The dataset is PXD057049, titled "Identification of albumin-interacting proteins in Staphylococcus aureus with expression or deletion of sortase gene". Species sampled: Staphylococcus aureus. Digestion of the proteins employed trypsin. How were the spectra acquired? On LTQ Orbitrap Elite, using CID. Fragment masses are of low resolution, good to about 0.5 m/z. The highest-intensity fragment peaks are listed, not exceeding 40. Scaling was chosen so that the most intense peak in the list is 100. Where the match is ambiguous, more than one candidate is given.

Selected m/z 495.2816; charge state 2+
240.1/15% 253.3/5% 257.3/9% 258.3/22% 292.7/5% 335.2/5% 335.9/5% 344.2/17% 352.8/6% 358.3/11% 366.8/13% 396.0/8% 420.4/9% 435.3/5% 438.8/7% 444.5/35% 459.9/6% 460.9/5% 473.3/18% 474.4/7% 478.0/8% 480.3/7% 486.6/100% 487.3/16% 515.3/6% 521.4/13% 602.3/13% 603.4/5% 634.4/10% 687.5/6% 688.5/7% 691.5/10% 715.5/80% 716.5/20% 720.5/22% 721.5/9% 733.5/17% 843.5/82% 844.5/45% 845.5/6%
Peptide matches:
  LRC[Propionamide]ASIQK: fairly confident
Calculated mass: 988.5488 Da; Mass error: -0.1 ppm; Bonds covered: 6 of 7; Protein match: Albumin (ALB, P02769); Location: 221-228
Fragment assignments: 720.5 -> y6 | 438.8 -> y7²⁺ | 515.3 -> b4 | 602.3 -> b5 | 715.5 -> b6 | 358.3 -> b6²⁺ | 843.5 -> b7 | 257.3 -> y2-H2O | 253.3 -> b2-NH3 | 687.5 -> a6 | 258.3 -> y2-NH3 or b4²⁺ | 486.6 -> prec-H2O²⁺ | 603.4 -> b5 13C | 716.5 -> b6 13C | 721.5 -> y6 13C | 844.5 -> b7 13C